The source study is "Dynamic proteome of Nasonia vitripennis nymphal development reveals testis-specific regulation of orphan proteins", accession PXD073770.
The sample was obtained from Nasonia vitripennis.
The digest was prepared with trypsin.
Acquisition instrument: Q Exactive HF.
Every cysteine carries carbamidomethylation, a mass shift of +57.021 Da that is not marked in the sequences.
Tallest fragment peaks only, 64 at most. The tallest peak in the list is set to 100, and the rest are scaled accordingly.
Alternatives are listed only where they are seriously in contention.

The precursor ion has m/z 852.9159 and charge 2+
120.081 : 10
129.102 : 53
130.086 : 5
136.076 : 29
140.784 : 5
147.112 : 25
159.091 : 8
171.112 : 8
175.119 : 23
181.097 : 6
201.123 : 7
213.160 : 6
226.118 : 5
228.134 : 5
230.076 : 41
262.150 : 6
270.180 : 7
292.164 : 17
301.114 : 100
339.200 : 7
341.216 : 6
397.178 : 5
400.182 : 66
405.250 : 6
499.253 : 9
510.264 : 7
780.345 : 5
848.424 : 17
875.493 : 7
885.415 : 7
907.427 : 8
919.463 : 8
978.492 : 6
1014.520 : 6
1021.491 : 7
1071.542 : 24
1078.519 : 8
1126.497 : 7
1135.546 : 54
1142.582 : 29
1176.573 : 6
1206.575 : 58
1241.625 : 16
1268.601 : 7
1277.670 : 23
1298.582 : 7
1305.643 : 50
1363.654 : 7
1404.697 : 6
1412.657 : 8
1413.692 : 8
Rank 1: NDAVVAGGGAIEM[+15.9949]ELSR
Posterior probability: 99%
Also possible: -
PTMs: oxidation on M13
Molecular formula: C69H117N21O27S
Intensity explained: 61%
Cleavages seen: 10 of 16
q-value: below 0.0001
Source protein: T-complex protein 1 subunit eta (A0A7M6UCQ1)
Protein positions: 401-417
Organism: Nasonia vitripennis
What each peak is:
int. AV	171.112
y(1)	175.119
int. LS	201.123
int. VAG	228.134
b(2)	230.076
y(2)	262.150
int. AVV	270.180
b(3)	301.114
int. AVVA	341.216
b(4)	400.182
b(5)	499.253
y(6)	780.345
y(10)-CH4SO	1014.520
y(9)	1021.491
y(11)-CH4SO	1071.542
y(10)	1078.519
y(11)	1135.546
y(12)-CH4SO	1142.582
y(12)	1206.575
y(13)	1305.643
y(14)	1404.697